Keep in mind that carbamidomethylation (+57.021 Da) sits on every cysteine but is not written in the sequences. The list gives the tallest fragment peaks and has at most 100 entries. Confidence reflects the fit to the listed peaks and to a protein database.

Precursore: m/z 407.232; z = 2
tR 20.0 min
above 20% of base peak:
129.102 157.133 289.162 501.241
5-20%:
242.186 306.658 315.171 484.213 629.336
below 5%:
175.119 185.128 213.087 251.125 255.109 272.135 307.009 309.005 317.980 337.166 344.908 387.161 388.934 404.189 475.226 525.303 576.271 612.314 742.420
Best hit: ALKPDNR (0.99)
PTMs: none; Formula: C34H60N12O11; Calculated monoisotopic mass: 812.4505 Da; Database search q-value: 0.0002; Measured neutral mass: 812.449 Da; Termini: one end was not made by the enzyme; Order taken from the database: none
Peaks accounted for: [(175.119, "y1"), (289.162, "y2"), (404.189, "y3"), (501.241, "y4"), (251.125, "y4++"), (629.336, "y5"), (315.171, "y5++"), (742.420, "y6"), (185.128, "b2"), (525.303, "b5"), (272.135, "y2-NH3"), (387.161, "y3-NH3"), (484.213, "y4-NH3"), (612.314, "y5-NH3"), (306.658, "y5-NH3++"), (157.133, "a2"), (213.087, "internal PD"), (242.186, "internal LK")]

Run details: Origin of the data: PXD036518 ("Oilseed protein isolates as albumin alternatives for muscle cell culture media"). Digestion: trypsin. Fragmentation by HCD; spectra measured on Orbitrap Exploris 480.